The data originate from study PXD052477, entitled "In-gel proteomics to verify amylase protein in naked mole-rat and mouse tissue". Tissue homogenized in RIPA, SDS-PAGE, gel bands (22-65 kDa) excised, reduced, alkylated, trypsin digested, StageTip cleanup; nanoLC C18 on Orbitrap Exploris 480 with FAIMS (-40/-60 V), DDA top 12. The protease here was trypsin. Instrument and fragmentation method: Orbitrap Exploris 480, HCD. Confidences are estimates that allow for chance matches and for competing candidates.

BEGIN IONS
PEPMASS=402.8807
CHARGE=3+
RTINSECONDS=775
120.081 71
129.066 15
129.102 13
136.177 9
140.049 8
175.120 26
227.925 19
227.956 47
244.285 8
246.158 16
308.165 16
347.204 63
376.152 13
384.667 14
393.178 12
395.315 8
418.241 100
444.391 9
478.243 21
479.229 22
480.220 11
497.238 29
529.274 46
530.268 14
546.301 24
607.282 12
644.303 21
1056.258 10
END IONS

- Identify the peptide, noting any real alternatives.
  QQKEFQATAR (firm, 99%)

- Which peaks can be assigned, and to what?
  y(4) = 418.241, F immonium = 120.081, y(3) = 347.204, y(5)-NH3 = 529.274, b(4)-NH3 = 497.238, y(1) = 175.120, y(5) = 546.301, b(5)-NH3 = 644.303, y(2) = 246.158

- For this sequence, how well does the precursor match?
  Since the calculated m/z is 402.8790, the error works out to +4.1 ppm.

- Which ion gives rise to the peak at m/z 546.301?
  The signal at m/z 546.301 corresponds to y(5), namely the last 5 residues (QATAR), charge 1+.

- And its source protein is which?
  Medium-chain specific acyl-CoA dehydrogenase, mitochondrial (Acadm, P45952, Mus musculus), residues 44 to 53 (other genes whose proteins hold it: 1).